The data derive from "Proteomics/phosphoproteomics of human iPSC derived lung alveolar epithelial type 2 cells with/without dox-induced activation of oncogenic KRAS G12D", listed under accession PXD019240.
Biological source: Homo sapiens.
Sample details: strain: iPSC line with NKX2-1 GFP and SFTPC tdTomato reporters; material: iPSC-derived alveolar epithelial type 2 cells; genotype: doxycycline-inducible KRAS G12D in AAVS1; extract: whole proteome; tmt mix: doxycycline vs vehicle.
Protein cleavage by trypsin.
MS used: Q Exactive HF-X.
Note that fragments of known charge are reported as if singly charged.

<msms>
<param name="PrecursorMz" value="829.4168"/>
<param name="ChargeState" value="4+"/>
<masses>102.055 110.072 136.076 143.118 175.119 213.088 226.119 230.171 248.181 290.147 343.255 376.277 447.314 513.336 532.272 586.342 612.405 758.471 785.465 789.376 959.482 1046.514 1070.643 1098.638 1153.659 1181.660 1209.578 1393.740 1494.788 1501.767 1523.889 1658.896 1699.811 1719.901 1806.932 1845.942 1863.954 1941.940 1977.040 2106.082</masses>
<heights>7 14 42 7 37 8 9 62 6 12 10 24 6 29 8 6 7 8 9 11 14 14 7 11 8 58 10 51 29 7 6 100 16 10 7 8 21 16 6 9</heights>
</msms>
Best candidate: [TMT6plex]-SQSEYK[TMT6plex]PDTPQSGLEYSGIQELEDR
Estimated probability: 0.99
Modified residues: a TMT 6/10/11-plex tag on the N-terminus and a TMT 6/10/11-plex tag on K6
Molecular formula: C137[13C]8H226N34[15N]2O52
Calculated monoisotopic mass: 3313.6356 Da
Intensity explained: 60%
Bonds covered: 14 of 24
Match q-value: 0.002
From protein: Serine/threonine-protein kinase N2 (PKN2, Q16513)
Neutral mass: 3313.638 Da
Residues the ladder does not order: S1-K6, P7-D8, P10-Q11, G18-I19, Q20-E21, L22-E23
Assignments: imm(E) (102.055) | imm(Y) (136.076) | y1+ (175.119) | int(PD) (213.088) | int(PQ) (226.119) | tag ion (230.171) | y2+ (290.147) | y4+ (532.272) | y6+ (789.376) | y8+ (959.482) | y9+ (1046.514) | a6+ (1153.659) | b6+ (1181.660) | y10+ (1209.578) | b8+ (1393.740) | b9+ (1494.788) | b11+ (1719.901) | b12+ (1806.932) | b13-H2O+ (1845.942) | b13+ (1863.954) | b14+ (1977.040) | b15+ (2106.082)